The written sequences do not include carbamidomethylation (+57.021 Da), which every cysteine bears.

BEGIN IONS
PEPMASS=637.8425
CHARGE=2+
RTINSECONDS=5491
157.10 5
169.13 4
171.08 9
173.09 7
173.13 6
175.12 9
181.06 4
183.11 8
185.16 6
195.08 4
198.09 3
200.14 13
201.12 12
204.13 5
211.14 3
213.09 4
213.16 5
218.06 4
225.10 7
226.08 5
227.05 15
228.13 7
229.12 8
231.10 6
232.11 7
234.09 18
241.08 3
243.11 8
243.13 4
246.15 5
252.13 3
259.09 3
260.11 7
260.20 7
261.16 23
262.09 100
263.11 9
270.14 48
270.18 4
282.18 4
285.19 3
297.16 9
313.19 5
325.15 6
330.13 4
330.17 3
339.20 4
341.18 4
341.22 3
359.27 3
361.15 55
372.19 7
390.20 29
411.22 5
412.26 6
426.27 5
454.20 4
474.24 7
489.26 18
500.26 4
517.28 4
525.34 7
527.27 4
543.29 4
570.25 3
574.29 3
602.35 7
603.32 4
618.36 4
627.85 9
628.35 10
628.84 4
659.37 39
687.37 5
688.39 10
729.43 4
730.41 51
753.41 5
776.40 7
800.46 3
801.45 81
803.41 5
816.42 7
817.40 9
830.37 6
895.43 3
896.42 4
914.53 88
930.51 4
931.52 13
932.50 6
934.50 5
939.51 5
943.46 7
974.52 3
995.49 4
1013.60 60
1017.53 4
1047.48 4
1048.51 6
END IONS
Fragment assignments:
204.13 → y2
261.16 → y3
390.20 → y4
489.26 → y5
602.35 → y6
659.37 → y7
730.41 → y8
801.45 → y9
914.53 → y10
1013.60 → y11
262.09 → b2
361.15 → b3
474.24 → b4
372.19 → y4-H2O
527.27 → b5-H2O
234.09 → a2
628.84 → p-H2O++
185.16 → VL-CO internal
201.12 → VE-CO internal
213.16 → VL internal
229.12 → VE internal
232.11 → CV-CO internal
260.11 → CV internal
341.22 → AGLV internal
Likeliest peptide: TCVLAAGLVEGGK (confidence 0.99)
Mods: only the fixed ones
Formula: C54H95N15O18S
Calculated mass: 1273.6700 Da
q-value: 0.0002
Organism: Aquifex aeolicus
Observed mass: 1273.670 Da
Order not fixed by the main ion series: T1-C2, G12-K13

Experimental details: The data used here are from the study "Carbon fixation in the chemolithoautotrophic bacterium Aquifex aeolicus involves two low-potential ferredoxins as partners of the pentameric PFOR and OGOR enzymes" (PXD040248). Sample origin: Aquifex aeolicus. Conditions of this sample: strain: VF5; material: cells; medium: SME mineral medium with thiosulfate under H2/CO2; time: late exponential phase; extract: total protein extract (5% SDS), S-Trap digestion. The peptides result from digestion with trypsin. Run on Q Exactive, fragmented with HCD.